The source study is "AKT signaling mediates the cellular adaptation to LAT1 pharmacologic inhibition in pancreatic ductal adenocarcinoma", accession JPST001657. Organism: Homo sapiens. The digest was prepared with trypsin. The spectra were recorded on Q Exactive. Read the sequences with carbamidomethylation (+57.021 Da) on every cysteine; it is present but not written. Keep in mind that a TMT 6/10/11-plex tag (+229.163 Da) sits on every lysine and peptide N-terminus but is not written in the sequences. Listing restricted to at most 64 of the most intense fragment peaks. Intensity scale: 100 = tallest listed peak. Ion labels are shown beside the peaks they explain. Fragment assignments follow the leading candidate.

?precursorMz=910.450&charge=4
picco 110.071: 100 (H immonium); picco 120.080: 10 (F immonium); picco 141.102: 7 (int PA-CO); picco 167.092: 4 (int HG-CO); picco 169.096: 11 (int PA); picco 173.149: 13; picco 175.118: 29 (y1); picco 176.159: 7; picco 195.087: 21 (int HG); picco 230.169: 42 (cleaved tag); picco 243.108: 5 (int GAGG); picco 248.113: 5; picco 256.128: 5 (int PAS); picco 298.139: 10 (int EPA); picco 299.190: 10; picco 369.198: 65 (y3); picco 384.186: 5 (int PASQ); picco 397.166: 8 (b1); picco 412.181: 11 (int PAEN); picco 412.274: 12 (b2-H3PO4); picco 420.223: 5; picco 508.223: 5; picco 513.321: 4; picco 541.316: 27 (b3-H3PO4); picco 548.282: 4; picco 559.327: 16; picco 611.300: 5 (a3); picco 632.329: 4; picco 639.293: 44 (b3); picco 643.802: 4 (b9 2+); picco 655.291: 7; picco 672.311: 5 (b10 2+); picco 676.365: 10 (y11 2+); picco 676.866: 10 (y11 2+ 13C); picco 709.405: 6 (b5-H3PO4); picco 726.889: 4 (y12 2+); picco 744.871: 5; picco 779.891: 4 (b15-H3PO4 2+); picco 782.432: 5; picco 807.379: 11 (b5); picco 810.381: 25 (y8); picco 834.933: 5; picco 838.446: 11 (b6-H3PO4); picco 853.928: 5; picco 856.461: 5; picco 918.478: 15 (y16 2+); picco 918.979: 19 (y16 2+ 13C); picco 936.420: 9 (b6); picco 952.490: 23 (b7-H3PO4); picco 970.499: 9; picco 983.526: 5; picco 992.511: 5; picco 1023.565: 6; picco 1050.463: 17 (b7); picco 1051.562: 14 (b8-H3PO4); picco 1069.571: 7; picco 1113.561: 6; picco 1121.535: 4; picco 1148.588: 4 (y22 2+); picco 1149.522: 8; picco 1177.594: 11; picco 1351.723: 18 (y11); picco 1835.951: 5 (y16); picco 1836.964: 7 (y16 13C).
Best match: S(+79.97)LEPAENVHGAGGGAFPASQTPSKPASADGHR 99%
PTMs: phosphorylation on S1; Elemental formula: C147[13C]8H243N44[15N]2O53P; Theoretical neutral mass: 3637.7680 Da; Share of listed intensity explained: 79%; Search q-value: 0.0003; Source protein: Proto-oncogene tyrosine-protein kinase Src (SRC, P12931); Residues the ladder does not order: L2-E3, P4-A5, V8-H9, A11-F16, P17-Q20, P22-K24, P25-D29, G30-H31